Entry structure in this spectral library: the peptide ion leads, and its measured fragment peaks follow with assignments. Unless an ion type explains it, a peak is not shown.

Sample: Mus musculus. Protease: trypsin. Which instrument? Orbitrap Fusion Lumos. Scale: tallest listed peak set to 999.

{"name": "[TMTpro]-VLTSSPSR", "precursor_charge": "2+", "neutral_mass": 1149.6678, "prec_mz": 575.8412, "peakList": {"158.092": [262, "y(1)-NH3"], "175.119": [926, "y(1)"], "245.124": [232, "y(2)-NH3"], "305.214": [333, "whole tag"], "342.177": [999, "y(3)-NH3"], "359.203": [397, "y(3)"], "376.288": [308, "a(1)"], "404.283": [661, "b(1)"], "429.209": [211, "y(4)-NH3"], "446.236": [246, "y(4)"], "517.367": [361, "b(2)"], "533.268": [169, "y(5)"], "618.414": [216, "b(3)"], "634.315": [175, "y(6)"], "687.435": [172, "b(4)-H2O"], "705.446": [204, "b(4)"], "747.398": [278, "y(7)"], "774.468": [165, "b(5)-H2O"], "792.477": [151, "b(5)"], "1150.674": [698, "precursor"]}}
ID confidence: confident

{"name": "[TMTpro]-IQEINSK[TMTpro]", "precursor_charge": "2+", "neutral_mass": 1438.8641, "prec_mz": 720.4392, "peakList": {"305.214": [999, "whole tag"], "390.303": [640, "a(1)"], "418.298": [876, "b(1)"], "451.319": [441, "y(1)"], "538.351": [271, "y(2)"], "546.357": [190, "b(2)"], "647.403": [71, "a(3)"], "652.394": [123, "y(3)"], "675.399": [269, "b(3)"], "788.484": [82, "b(4)"], "902.525": [95, "b(5)"], "1022.575": [82, "y(6)"]}}
ID confidence: confident

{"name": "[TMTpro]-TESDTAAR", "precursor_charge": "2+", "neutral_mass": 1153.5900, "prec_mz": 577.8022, "peakList": {"158.092": [117, "y(1)-NH3"], "175.119": [502, "y(1)"], "229.129": [126, "y(2)-NH3"], "246.156": [41, "y(2)"], "300.167": [48, "y(3)-NH3"], "305.214": [46, "whole tag"], "317.193": [71, "y(3)"], "406.262": [70, "b(1)"], "418.241": [999, "y(4)"], "535.305": [95, "b(2)"], "568.796": [57, "precursor-H2O++"], "620.300": [233, "y(6)"], "622.337": [58, "b(3)"], "737.364": [353, "b(4)"], "749.342": [61, "y(7)"], "820.401": [78, "b(5)-H2O"], "838.411": [117, "b(5)"], "909.448": [106, "b(6)"], "1154.597": [878, "precursor"]}}
ID confidence: confident

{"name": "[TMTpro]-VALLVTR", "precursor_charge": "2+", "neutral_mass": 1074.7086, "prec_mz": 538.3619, "peakList": {"158.092": [195, "y(1)-NH3"], "175.119": [999, "y(1)"], "259.140": [299, "y(2)-NH3"], "298.212": [200, "internal ALL"], "305.214": [687, "whole tag"], "376.288": [197, "a(1)"], "404.283": [466, "b(1)"], "475.320": [612, "b(2)"], "588.404": [919, "b(3)"], "672.440": [332, "y(6)"], "701.488": [780, "b(4)"], "800.556": [181, "b(5)"]}}
ID confidence: confident

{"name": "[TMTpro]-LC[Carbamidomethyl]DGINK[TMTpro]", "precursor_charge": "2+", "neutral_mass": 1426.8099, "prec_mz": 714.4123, "peakList": {"305.215": [999, "whole tag"], "333.086": [185, "internal C[Carbamidomethyl]DG"], "390.304": [414, "a(1)"], "418.299": [559, "b(1)"], "451.320": [601, "y(1)"], "565.363": [474, "y(2)"], "578.329": [137, "b(2)"], "693.356": [586, "b(3)"], "735.468": [392, "y(4)"], "750.377": [418, "b(4)"], "835.467": [247, "a(5)"], "850.495": [101, "y(5)"], "863.461": [188, "b(5)"], "977.503": [163, "b(6)"], "1010.530": [184, "y(6)"]}}
ID confidence: probable
Lower-ranked matches: [TMTpro]-IC[Carbamidomethyl]DGLNK[TMTpro] (unlikely)

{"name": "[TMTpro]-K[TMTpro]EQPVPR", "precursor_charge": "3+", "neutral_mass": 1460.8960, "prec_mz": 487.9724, "peakList": {"158.092": [178, "y(1)-NH3"], "175.118": [442, "y(1)"], "255.145": [644, "y(2)-NH3"], "272.171": [529, "y(2)"], "305.214": [999, "whole tag"], "433.782": [395, "b(2)++"], "468.292": [585, "y(4)"], "497.812": [903, "b(3)++"], "579.324": [192, "y(5)-NH3"], "596.351": [493, "y(5)"]}}
ID confidence: probable